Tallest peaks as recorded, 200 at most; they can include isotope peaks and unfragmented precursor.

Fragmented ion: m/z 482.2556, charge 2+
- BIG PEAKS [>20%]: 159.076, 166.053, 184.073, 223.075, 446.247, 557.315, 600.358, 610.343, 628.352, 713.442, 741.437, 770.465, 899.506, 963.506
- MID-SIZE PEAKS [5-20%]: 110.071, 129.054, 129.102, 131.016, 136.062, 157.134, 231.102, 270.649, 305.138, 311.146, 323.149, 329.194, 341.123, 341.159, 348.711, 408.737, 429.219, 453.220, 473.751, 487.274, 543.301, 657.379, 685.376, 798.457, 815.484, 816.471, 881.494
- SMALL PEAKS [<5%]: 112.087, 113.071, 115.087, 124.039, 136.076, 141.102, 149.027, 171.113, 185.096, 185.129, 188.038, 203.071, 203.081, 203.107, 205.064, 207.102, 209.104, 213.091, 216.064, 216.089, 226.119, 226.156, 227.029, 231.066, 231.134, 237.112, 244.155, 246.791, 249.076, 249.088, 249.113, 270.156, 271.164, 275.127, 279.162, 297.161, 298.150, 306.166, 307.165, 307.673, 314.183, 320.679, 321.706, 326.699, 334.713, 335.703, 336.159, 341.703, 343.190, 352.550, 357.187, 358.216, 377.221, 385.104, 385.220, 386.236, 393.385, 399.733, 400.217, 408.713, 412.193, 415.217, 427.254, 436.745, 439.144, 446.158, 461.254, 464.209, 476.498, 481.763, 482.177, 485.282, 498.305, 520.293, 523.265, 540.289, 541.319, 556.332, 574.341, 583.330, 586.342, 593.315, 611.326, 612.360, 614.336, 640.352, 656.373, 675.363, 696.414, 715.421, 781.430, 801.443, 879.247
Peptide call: SRANKALGM(+15.99)
Reliability: 98%
Mass error: -0.1 ppm | Intensity explained: 56% | Cleavages seen: 5 of 8 | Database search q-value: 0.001 | Protein match: Deoxynucleotidyltransferase terminal-interacting protein 1 (DNTTIP1, Q9H147) | Location: 217-225 | Neutral mass: 962.497 Da | Order taken from the database: S1-N4
Peak assignments: immonium R-NH3 (112.087), y2-CH4SO (159.076), y1 (166.053), y2-H2O (205.064), y2 (223.075), b5-H2O 2+ (270.156), b5-NH3 2+ (270.649), b5 2+ (279.162), b3-NH3 (298.150), b6-NH3 2+ (306.166), int ANK (314.183), y3 (336.159), int ANKA (385.220), b8 2+ (399.733), b4-NH3 (412.193), b4 (429.219), b5-NH3 (540.289), b5 (557.315), a6 (600.358), b6-H2O (610.343), b6-NH3 (611.326), b6 (628.352), y7-CH4SO (656.373), a7 (713.442), b7 (741.437), a8 (770.465), b8-NH3 (781.430), b8 (798.457), p (963.506)

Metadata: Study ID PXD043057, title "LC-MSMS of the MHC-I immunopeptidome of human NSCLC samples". The sample is from Homo sapiens. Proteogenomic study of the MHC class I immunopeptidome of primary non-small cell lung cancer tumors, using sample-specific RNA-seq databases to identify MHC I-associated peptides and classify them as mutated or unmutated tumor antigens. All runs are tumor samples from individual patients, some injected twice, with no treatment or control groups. The sample: material: lung tumor tissue; clinical group: non-small cell lung carcinoma; extract: MHC class I immunoprecipitation (W6/32), eluted peptides. These peptides were analyzed without prior protease digestion. Data acquired on orbitrap.